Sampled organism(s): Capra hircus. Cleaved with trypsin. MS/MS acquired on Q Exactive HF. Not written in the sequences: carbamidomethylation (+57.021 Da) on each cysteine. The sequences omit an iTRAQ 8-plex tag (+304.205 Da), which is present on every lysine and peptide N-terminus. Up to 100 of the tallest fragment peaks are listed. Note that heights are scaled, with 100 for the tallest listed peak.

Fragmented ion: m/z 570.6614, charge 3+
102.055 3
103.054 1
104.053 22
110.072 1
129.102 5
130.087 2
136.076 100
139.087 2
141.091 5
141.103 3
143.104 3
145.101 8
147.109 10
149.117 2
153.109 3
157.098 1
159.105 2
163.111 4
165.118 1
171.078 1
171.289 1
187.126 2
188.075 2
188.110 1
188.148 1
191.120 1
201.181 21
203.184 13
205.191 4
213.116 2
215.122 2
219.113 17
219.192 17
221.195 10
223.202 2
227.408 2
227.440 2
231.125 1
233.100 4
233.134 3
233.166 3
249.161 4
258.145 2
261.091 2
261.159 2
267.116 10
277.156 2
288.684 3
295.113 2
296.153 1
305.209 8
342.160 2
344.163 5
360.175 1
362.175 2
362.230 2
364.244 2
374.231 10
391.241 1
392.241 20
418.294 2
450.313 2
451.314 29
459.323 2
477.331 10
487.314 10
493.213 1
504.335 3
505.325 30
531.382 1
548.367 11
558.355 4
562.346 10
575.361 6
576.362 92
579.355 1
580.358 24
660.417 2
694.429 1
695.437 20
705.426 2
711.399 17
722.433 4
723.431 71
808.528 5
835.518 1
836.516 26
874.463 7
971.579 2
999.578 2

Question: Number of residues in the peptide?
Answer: Its length is 9 residues.

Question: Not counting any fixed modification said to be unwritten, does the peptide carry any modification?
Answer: None to report.

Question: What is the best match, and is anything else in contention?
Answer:
- SLAFLYMEK, probability 0.99

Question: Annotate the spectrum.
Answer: imm(E) (102.055) | imm(M) (104.053) | imm(Y) (136.076) | int AF (219.113) | int FL-CO (233.166) | int LY-CO (249.161) | int ME (261.091) | int FL (261.159) | int LY (277.156) | intact tag (305.209) | a_1 (364.244) | b_1 (392.241) | y_1 (451.314) | a_2 (477.331) | b_2-H2O (487.314) | b_2 (505.325) | a_3 (548.367) | b_3-H2O (558.355) | y_2-H2O (562.346) | b_3 (576.362) | y_2 (580.358) | a_4 (695.437) | b_4-H2O (705.426) | y_3 (711.399) | b_4 (723.431) | b_5 (836.516) | y_4 (874.463) | a_6 (971.579) | b_6 (999.578)